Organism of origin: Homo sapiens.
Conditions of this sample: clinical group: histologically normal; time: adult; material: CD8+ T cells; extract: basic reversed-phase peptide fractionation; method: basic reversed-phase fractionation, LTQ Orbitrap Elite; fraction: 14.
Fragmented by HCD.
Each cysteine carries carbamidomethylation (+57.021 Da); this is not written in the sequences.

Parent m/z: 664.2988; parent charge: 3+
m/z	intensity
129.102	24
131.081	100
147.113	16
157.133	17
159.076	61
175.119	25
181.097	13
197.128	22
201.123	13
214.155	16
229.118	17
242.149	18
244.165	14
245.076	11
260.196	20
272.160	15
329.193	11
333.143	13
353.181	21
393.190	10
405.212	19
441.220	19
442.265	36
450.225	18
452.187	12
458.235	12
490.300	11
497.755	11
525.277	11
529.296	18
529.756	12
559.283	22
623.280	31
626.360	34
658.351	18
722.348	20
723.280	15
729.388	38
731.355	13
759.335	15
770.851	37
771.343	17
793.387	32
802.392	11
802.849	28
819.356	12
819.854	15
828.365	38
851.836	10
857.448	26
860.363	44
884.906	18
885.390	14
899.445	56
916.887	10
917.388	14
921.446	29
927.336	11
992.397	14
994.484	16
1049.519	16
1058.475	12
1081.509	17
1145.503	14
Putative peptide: SALDSDEQSHQAVTEAM(+15.99)R, 0.99
Modified residues: oxidation on M17
Molecular formula: C78H127N25O34S
Monoisotopic mass: 1989.8698 Da
Mass error: +2.4 ppm
Explained intensity: 48%
Backbone bonds with an ion: 11 of 17
Protein: Unconventional myosin-Ig (MYO1G, B0I1T2)
Location: 243-260
Species: Homo sapiens
Residues the ladder does not order: S1-A2, D6-S9, T14-E15, A16-M17
Assignments: 131.081 is a2; 159.076 is b2; 860.363 is y15++; 828.365 is y15-CH4SO++; 729.388 is y7-CH4SO; 770.851 is y14-CH4SO++; 793.387 is y7; 623.280 is y5; 921.446 is y8; 802.849 is y14++; 857.448 is y8-CH4SO; 175.119 is y1; 559.283 is y5-CH4SO; 722.348 is y6; 658.351 is y6-CH4SO; 272.160 is b3; 759.335 is y13++; 244.165 is a3; 458.235 is y4-CH4SO; 529.756 is y9++; 329.193 is y3-CH4SO; 497.755 is y9-CH4SO++; 393.190 is y3